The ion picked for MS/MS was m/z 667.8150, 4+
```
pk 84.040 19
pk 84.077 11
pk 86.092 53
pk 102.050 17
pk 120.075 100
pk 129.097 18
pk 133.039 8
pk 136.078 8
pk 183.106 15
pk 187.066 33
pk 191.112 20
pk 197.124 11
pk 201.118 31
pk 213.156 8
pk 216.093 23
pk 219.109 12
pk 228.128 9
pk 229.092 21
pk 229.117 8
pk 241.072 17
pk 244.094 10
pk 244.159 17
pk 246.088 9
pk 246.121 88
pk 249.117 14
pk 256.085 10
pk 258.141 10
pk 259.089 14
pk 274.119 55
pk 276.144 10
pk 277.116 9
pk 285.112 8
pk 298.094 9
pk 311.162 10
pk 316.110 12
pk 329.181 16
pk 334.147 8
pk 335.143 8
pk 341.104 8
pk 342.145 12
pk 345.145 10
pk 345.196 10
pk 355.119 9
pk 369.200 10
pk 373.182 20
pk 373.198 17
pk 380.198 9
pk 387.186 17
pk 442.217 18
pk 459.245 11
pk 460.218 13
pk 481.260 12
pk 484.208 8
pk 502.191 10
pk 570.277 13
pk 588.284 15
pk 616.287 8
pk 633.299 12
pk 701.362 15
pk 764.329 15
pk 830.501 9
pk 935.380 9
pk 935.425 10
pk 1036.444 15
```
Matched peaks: y6 (764.329) | y8 (935.380) | y9 (1036.444) | b2 (274.119) | b4 (460.218) | b5 (588.284) | b6 (701.362) | y2-H2O (258.141) | y3-H2O (387.186) | y11-NH3++ (616.287) | b4-H2O (442.217) | b5-H2O (570.277) | a3 (345.196)
Likeliest peptide: C(+57.02)IVSQLAFADGEEIVTGNMNNEEK
Assignment confidence: 90%
Other candidates: none
Formula: C111H178N30O42S2; Calculated monoisotopic mass: 2667.2156 Da; Cleavages seen: 7 of 23; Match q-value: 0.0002; Observed mass: 2667.231 Da; Residues the ladder does not order: C1-I2, V3-S4, A7-V15, G17-N18, M19-K24

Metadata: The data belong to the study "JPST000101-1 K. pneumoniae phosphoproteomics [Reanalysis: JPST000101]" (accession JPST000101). The biological source of the sample is Klebsiella pneumoniae. Sample details: extract: phosphopeptide enrichment. Protease for the digest: trypsin. Spectra were acquired on TripleTOF 5600.